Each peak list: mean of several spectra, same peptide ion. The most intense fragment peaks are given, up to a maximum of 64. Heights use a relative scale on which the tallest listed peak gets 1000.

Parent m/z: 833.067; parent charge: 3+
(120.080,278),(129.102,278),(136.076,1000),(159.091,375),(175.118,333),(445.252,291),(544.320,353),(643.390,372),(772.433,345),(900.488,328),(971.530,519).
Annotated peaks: y1 +R 175.118, y4 +AQA 445.252, y5 +V 544.320, y6 +V 643.390, y7 +E 772.433, y8 +Q 900.488, y9 +A 971.530, imm(Y) 136.076, imm(W) 159.091
Proposed peptide: GDYDAPTHQVQWQAQEVVAQAR
Confidence: probable
Close rivals: none close
Molecular formula: C108H161N33O36 | Explained intensity: 88% | Protein's organism: Homo sapiens | Stretches of unproven order: G1-Q13, A19-A21

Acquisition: Taxon: Homo sapiens. Which fragmentation method? HCD.